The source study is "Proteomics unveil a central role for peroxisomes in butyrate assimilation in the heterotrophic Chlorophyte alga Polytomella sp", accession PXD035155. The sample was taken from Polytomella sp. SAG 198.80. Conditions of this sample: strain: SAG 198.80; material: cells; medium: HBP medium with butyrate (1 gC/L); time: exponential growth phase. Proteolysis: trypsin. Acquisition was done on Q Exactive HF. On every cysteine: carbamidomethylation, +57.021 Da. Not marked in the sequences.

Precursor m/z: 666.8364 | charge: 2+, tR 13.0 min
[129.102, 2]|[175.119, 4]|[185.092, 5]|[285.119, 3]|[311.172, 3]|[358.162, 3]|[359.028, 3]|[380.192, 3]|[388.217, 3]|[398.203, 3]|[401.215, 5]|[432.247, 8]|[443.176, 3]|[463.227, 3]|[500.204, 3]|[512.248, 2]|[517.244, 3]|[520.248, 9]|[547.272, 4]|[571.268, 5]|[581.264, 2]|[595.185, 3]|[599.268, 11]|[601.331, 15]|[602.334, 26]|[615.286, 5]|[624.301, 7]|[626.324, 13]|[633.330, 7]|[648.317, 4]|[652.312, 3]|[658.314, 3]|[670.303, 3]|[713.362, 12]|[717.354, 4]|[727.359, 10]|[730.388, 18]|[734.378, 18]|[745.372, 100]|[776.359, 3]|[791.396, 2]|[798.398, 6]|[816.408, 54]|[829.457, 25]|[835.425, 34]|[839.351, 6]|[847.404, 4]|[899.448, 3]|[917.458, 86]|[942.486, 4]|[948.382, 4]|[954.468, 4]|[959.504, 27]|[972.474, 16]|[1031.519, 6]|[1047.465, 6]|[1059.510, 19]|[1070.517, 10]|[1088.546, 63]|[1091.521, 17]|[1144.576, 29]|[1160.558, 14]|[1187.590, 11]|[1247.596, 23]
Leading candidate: STGGLTAPTDEGVK
Estimated confidence: confident
Lower-ranked matches: none in contention
Elemental formula: C55H93N15O23 | Share of listed intensity explained: 40% | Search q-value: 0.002 | Source protein: NIPSNAP domain-containing protein (PPAR00522_LOCUS12547, A0A6U0WDE2) | Precursor neutral mass: 1331.658 Da | Order taken from the database: S1-T2, G3-L5, E11-K14
Fragment annotation:
432.247 y(4)
547.272 y(5)
648.317 y(6)
745.372 y(7)
816.408 y(8)
917.458 y(9)
1144.576 y(12)
129.102 y(1)-H2O
727.359 y(7)-H2O
798.398 y(8)-H2O
899.448 y(9)-H2O
285.119 b(4)-H2O
398.203 b(5)-H2O
658.314 precursor-NH3++
443.176 internal PTDE
599.268 internal PTDEGV